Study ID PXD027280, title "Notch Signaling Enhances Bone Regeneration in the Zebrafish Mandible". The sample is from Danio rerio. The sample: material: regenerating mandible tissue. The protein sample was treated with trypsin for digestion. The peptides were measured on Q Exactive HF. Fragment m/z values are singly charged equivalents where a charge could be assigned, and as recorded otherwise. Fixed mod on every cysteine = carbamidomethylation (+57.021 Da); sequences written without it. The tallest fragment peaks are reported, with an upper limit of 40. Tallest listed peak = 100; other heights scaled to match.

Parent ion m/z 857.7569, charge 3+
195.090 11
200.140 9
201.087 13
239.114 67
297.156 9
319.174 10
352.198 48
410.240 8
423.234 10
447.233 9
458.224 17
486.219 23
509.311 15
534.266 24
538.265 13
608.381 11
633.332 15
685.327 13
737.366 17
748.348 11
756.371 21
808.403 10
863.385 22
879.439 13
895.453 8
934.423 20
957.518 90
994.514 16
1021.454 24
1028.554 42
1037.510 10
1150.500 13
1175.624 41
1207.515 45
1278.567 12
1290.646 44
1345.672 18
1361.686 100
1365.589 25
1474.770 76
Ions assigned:
m/z 201.09: b2
m/z 297.16: int(PQA)
m/z 319.17: y3
m/z 410.24: int(PQAL)
m/z 447.23: y4
m/z 458.22: a5
m/z 486.22: b5
m/z 509.31: int(PQALV)
m/z 534.27: y5
m/z 608.38: int(PQALVV)
m/z 633.33: y6
m/z 863.39: y8
m/z 895.45: b9
m/z 934.42: y9
m/z 994.51: b10
m/z 1021.45: y10
m/z 1150.50: y11
m/z 1207.52: y12
m/z 1278.57: y13
m/z 1365.59: y14
Peptide call: AEEGVPQALVVISAGESADDVSQSGR
P(correct): 99%
Modifications: none; Elemental formula: C106H175N31O43; Precursor error: +1.1 ppm; Share of listed intensity explained: 34%; Bond coverage: 15 of 25; Protein match: Uncharacterized protein col6a3 isoform X1 (col6a3, A0AC58GGD6); Organism: Danio rerio; Neutral mass: 2570.249 Da; Residues the ladder does not order: A1-E2, E3-V5, P6-L9, V11-I12, S24-R26